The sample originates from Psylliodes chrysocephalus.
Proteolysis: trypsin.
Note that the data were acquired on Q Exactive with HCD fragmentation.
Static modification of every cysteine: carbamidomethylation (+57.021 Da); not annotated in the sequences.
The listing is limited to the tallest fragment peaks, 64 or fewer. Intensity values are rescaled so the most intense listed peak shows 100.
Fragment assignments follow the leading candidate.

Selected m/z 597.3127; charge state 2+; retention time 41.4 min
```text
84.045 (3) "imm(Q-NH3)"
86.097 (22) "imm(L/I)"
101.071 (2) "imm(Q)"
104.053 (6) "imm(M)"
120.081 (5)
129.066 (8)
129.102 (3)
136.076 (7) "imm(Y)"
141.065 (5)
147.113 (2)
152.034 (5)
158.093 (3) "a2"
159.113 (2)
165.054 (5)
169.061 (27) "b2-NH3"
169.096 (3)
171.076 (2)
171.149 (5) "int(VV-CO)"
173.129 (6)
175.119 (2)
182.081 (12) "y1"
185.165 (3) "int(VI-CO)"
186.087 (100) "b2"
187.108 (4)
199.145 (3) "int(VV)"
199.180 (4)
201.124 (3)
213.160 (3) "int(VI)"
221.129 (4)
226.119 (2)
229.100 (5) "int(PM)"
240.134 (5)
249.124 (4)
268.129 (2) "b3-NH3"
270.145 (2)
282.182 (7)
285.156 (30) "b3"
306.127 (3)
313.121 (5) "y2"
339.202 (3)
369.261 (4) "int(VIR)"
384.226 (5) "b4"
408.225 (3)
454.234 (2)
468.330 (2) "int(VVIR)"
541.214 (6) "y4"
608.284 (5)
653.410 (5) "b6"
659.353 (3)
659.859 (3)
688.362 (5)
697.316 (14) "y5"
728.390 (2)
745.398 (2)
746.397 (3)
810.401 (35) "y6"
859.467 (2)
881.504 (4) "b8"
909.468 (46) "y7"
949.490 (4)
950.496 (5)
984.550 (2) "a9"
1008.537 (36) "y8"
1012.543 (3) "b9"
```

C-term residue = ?
Tyrosine, symbol Y.

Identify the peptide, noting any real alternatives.
GQVVIRPMMY (very strong, 99%)